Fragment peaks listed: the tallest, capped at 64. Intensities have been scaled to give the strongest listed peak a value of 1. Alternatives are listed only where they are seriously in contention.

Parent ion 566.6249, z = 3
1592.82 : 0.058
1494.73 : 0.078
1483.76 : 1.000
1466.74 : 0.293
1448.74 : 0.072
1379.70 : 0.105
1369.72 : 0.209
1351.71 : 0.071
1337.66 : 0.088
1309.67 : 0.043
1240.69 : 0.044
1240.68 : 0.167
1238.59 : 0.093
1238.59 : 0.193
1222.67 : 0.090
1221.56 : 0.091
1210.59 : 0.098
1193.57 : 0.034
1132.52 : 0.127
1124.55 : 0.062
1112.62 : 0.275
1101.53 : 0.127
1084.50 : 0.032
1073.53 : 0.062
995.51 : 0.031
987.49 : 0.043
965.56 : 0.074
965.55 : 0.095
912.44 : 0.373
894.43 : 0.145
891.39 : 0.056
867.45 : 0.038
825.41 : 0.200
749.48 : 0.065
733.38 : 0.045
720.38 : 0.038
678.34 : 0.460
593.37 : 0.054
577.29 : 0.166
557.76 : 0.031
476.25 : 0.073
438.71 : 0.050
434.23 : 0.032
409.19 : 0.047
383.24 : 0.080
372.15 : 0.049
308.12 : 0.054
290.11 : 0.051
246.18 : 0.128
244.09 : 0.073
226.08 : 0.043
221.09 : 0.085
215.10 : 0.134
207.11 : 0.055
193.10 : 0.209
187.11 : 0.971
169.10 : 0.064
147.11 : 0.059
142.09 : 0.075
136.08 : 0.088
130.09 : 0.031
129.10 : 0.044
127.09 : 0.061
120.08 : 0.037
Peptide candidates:
#1 DVNEQFSERPIHVK: 99%
Modifications: none; Formula: C74H116N22O24; Precursor mass error: -0.2 ppm; Bonds covered: 10 of 13; Taxon: Staphylococcus aureus; Neutral mass: 1696.853 Da; Residues whose order the peaks leave open: D1-V2, S7-E8, P10-I11
Ions assigned: 120.08 = immonium F, 129.10 = y1-18, 130.09 = y1-17, 147.11 = y1, 187.11 = a2, 215.10 = b2, 226.08 = int NE-18, 244.09 = int NE, 246.18 = y2, 372.15 = int NEQ, 383.24 = y3, 593.37 = y5, 733.38 = y12-18^2, 749.48 = y6, 965.55 = y8, 1112.62 = y9, 1222.67 = y10-18, 1240.68 = y10, 1351.71 = y11-18, 1369.72 = y11, 1466.74 = y12-17, 1483.76 = y12

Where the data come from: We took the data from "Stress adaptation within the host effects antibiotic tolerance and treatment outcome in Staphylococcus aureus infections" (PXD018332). Derived from Staphylococcus aureus. Enzymatic digestion was performed using trypsin. The data come from Q Exactive.